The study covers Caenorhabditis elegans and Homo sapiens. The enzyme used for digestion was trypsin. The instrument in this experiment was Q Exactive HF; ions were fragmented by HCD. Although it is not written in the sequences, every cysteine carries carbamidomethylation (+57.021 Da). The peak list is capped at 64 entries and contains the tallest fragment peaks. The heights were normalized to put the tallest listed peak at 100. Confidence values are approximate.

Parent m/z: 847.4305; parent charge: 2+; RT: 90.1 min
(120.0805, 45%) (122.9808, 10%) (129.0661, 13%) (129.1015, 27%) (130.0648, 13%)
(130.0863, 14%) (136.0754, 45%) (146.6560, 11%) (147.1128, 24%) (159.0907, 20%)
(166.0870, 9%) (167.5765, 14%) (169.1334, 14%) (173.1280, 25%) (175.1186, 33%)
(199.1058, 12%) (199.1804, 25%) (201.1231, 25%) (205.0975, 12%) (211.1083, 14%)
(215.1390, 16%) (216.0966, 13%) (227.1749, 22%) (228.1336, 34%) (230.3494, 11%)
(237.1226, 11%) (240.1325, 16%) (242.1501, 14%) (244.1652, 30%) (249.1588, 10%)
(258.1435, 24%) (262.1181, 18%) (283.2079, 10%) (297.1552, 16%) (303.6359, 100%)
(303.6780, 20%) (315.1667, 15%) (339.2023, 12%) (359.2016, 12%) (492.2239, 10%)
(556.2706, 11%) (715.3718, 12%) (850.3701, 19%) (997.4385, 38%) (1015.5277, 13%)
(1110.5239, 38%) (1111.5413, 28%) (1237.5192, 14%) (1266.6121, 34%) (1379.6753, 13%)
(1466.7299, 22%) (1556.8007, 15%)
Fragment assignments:
175.1186  y1+
850.3701  y7+
997.4385  y8+
1110.5239  y9+
1266.6121  y11+
1466.7299  y13+
228.1336  b2+
315.1667  b3+
211.1083  b2-NH3+
297.1552  b3-H2O+
240.1325  int SLG-H2O
258.1435  int SLG
120.0805  imm F
ID: VQSLGVLFCQ[Deamidated]GEVTR, 90%
PTMs: deamidation on Q10
Chemical formula: C73H120N20O24S
Mass error: -2.4 ppm
Backbone bonds with an ion: 7 of 14
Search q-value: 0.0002
Observed mass: 1692.846 Da
Residues the ladder does not order: V1-Q2, G5-V6, C9-T14